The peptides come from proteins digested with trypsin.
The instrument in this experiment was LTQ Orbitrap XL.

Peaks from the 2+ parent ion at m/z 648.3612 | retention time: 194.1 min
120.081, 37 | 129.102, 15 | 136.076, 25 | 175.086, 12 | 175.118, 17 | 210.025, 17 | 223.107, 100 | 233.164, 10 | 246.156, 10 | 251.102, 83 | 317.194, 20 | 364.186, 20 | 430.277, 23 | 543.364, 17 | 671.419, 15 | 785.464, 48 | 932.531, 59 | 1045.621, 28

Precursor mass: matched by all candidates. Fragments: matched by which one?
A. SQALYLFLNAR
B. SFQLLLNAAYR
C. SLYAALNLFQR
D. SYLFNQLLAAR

D - SYLFNQLLAAR. Matched b and y ions stand at 2 for A, 1 for B, 3 for C and 11 for D.

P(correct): 0.99
Peak identities:
- 120.08: immonium F
- 136.08: immonium Y
- 175.12: y1
- 223.11: a2
- 246.16: y2
- 251.10: b2
- 317.19: y3
- 364.19: b3
- 430.28: y4
- 543.36: y5
- 671.42: y6
- 785.46: y7
- 932.53: y8
- 1045.62: y9